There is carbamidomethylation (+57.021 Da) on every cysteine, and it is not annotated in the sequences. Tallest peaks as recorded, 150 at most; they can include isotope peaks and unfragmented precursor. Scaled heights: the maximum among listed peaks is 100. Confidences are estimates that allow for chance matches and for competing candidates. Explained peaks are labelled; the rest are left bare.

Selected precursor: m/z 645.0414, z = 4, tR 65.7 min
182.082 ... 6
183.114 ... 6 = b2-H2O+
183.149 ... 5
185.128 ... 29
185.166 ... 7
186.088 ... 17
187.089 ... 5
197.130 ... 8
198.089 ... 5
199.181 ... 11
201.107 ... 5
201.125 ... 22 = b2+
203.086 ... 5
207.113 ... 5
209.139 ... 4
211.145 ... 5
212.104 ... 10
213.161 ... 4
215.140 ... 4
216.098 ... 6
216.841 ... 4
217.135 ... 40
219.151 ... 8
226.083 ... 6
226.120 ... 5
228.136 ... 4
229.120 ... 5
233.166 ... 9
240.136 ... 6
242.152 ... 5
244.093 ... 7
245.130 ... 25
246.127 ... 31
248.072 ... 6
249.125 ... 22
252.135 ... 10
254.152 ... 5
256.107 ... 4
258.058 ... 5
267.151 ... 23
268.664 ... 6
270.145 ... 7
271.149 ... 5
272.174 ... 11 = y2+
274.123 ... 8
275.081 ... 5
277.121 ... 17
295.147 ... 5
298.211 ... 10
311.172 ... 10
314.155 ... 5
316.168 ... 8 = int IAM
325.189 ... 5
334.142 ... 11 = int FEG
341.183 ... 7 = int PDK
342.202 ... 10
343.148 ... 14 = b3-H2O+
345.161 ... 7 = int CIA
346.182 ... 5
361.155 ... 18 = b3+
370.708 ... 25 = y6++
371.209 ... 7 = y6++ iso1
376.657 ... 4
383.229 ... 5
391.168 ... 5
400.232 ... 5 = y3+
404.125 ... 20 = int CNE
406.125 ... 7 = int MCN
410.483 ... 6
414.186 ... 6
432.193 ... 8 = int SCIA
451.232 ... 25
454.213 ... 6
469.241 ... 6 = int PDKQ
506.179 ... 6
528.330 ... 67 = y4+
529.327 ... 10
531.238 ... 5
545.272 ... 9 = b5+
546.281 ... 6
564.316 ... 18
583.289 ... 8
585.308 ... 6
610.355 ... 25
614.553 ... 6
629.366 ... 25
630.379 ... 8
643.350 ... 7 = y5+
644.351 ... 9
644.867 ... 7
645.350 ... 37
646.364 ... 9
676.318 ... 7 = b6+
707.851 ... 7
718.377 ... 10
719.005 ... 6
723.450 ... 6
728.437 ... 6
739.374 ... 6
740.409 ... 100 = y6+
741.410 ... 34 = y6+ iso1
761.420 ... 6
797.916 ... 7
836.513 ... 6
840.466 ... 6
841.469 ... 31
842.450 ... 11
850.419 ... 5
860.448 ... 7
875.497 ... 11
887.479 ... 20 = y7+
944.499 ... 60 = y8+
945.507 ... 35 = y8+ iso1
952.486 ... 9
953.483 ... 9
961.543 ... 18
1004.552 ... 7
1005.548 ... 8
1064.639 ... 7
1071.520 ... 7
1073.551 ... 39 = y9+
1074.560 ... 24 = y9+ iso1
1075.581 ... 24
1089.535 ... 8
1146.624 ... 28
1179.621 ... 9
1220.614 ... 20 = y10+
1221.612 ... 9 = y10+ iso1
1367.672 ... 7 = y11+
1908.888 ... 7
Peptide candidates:
* LSCIAMMCNEFFEGFPDKQPR - 0.99
Mods: only the fixed ones
Chemical formula: C112H169N29O33S4
Monoisotopic mass: 2576.1320 Da
Precursor error: +1.7 ppm
Taxon: Homo sapiens
Residues whose order the peaks leave open: L1-S2, I4-A5, M7-E10, P20-R21

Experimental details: The biological material was derived from Homo sapiens. Sample conditions: material: cultured colon cancer cells; method: Q Exactive LC-MS/MS. Fragmentation | HCD.